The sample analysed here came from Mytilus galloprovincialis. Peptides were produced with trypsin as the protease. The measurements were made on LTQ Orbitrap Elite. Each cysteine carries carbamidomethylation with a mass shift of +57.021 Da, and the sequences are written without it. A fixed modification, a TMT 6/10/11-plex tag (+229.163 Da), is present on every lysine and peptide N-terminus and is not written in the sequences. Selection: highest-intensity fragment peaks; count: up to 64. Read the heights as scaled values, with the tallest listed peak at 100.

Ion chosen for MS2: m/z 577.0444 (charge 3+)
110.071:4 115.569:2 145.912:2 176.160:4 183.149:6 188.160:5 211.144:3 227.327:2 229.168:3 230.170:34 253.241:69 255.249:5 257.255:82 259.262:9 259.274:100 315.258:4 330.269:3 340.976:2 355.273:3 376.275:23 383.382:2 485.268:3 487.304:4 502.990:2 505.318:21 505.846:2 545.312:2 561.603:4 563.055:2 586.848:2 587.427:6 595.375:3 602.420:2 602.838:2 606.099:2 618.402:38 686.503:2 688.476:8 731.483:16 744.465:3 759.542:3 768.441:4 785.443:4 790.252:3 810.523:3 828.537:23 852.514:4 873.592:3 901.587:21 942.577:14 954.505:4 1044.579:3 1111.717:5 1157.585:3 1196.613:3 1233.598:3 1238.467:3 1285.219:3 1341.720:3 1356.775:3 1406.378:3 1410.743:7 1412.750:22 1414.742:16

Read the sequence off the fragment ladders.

Precursor (3+) at m/z 577.0444: neutral mass 1728.111 Da.

y series, read from the C-terminus, beginning at water plus a proton (19.018):
y1 376.275: +357.257 = K(+229.16)
y2 505.318: +129.043 = E
y3 618.402: +113.084 = L/I
y4 731.483: +113.081 = L/I
y5 828.537: +97.054 = P
y6 942.577: +114.040 = N
Remaining mass between the last y ion and MH+: 786.54 = a gap, left open

b series | from N-terminus | start H+ (1.007):
b1 587.427: +586.420 = K(+229.16) with the terminal +229.16
b2 688.476: +101.049 = T
b4 901.587: +213.111 = a gap that fits G + R, or N + V (order open)
b6 1111.717: +210.130 = a gap that fits L/I + P (order open)
Last b ion to MH+ minus water: 599.39 = a gap, left open

Between the cleavages of b 688.476 and y 942.577, by the precursor mass: 99.07 = V

Peptide matched to the spectrum: KTVNPLIEK, computed mass 1728.112 Da. The masses do not tell L from I, so that choice is not read from the ladders.

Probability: 0.99
Matched peaks: 230.170 cleaved tag, 376.275 y1, 487.304 y2-H2O, 505.318 y2, 587.427 b1, 618.402 y3, 688.476 b2, 731.483 y4, 759.542 a3, 810.523 y5-H2O, 828.537 y5, 873.592 a4, 901.587 b4, 942.577 y6, 1111.717 b6